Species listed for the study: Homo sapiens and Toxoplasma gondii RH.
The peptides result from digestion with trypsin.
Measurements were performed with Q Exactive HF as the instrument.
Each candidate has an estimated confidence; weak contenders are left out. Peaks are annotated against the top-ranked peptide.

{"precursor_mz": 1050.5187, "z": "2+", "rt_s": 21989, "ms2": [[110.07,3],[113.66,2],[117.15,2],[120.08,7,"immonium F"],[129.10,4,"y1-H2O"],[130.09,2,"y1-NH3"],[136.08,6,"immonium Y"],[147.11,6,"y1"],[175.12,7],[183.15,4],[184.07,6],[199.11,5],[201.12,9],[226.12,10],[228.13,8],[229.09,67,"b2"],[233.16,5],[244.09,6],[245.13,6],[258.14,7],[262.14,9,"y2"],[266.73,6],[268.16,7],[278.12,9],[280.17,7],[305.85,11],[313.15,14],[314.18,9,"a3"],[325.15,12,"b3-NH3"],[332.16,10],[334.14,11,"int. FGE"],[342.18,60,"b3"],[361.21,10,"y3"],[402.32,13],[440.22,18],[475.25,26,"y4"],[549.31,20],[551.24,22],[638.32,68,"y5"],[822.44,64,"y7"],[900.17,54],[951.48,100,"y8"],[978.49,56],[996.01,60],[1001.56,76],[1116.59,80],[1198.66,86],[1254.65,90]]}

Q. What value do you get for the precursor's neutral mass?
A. From (m/z − 1.00728) × 2 we get 2099.023 Da.

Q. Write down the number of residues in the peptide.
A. 18 residues in total.

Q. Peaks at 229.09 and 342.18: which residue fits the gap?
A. A gap of 113.09 fits leucine or isoleucine (L/I), residue mass 113.08.

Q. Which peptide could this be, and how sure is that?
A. NNLIDFGEFVEALYNVDK
Estimated confidence: 0.95